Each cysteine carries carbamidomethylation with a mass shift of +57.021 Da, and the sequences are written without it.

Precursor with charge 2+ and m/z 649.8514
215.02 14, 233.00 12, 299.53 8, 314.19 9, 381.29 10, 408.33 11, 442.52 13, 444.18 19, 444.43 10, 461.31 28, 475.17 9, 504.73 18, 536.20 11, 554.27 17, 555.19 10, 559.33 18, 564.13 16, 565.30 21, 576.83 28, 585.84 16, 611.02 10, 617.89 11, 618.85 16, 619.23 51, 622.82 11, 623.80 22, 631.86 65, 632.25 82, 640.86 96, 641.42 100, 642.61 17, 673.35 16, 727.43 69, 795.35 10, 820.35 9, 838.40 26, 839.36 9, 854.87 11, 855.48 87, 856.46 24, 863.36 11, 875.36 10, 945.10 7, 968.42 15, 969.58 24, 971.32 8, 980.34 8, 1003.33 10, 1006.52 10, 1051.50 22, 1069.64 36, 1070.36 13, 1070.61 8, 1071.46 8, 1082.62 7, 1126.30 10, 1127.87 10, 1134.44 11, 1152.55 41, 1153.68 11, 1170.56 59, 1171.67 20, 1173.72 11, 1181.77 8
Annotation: 564.13 is y6, 727.43 is y7, 855.48 is y8, 968.42 is y9, 1069.64 is y10, 1170.56 is y11, 585.84 is y11++, 444.18 is b4, 980.34 is b9, 1152.55 is b11, 838.40 is y8-NH3, 314.19 is b3-NH3, 554.27 is b5-H2O, 640.86 is precursor-H2O++, 839.36 is y8-NH3 isotope, 856.46 is y8 isotope, 1153.68 is b11 isotope, 1171.67 is y11 isotope
Proposed peptide: KTTIQYTSGTAK
Confidence: firm, 99%
Modifications: none | Chemical formula: C56H95N15O20 | Monoisotopic mass: 1297.6878 Da | Intensity explained: 41% | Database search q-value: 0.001 | From protein: PRIT domain-containing protein (A0AAU7BBB6) | Order not shown by the fragments: T7-G9, T10-A11

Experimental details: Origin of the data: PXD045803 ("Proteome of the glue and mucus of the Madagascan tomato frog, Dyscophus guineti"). The material is from Dyscophus guineti. Conditions of this sample: time: adult. The protease used was trypsin. Instrument | Q Exactive. Fragment m/z values are accurate only to about 0.5.